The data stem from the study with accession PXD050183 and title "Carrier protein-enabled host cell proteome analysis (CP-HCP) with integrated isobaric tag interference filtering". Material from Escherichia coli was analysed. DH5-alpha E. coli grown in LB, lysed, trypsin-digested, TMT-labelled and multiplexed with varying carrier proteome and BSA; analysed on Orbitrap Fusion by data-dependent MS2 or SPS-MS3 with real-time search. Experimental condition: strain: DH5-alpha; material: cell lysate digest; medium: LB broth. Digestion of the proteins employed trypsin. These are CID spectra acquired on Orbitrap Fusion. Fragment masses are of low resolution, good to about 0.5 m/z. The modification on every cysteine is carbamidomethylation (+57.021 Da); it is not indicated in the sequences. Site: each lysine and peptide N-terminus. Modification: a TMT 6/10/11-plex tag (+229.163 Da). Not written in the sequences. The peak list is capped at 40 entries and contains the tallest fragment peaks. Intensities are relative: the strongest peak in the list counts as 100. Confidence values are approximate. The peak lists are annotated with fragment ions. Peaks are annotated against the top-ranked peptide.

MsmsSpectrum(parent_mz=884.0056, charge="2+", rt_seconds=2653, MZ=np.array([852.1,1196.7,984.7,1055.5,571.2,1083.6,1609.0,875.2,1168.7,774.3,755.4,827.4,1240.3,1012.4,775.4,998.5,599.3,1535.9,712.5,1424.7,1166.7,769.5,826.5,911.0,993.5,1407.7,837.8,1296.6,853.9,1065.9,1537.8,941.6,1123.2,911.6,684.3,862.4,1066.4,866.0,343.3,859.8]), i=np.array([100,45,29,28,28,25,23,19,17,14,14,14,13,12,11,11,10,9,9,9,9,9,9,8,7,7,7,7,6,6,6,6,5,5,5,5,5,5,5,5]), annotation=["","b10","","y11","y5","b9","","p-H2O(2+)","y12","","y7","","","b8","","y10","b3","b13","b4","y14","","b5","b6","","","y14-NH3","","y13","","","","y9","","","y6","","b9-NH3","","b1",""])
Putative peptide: LQQLGGGEAIPLEGR (99%)
PTMs: only the fixed ones; Precursor mass error: +4.4 ppm; Explained intensity: 51%; Backbone bonds with an ion: 10 of 14; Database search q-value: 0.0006; Organism: Escherichia coli